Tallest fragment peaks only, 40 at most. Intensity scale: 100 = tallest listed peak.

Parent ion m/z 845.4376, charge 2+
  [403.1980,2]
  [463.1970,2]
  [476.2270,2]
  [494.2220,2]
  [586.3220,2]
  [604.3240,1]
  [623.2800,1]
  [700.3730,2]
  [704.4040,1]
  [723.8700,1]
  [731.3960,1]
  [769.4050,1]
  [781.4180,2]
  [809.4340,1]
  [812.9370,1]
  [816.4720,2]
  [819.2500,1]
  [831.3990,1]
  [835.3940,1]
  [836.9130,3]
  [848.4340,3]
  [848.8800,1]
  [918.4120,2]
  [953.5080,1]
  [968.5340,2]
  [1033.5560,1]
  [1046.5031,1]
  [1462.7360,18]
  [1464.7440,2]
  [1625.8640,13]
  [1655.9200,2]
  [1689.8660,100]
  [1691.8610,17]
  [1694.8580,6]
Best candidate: NLPM[+15.9949]SVTDIVKPGM[+15.9949]R (good)
Theoretical neutral mass: 1688.8590 Da | Mass error: +1.0 ppm | Share of listed intensity explained: 64% | Protein: DnaJ homolog subfamily B member 4 (Dnajb4, Q9D832) | Position in protein: 276-290 | Precursor neutral mass: 1688.861 Da | Residues the ladder does not order: N1-L2, P3-D8, I9-V10, P12-R15
Marked peaks: p = 1689.8660, y13 = 1462.7360, p-NH3^2 = 836.9130, y4 = 476.2270, y7 = 816.4720, y5 = 604.3240

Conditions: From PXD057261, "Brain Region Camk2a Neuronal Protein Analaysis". The sample was obtained from Mus musculus. Experimental condition: extract: BONCAT-labelled protein enrichment (DBCO beads). The peptides come from proteins digested with trypsin. Acquired on timsTOF Pro.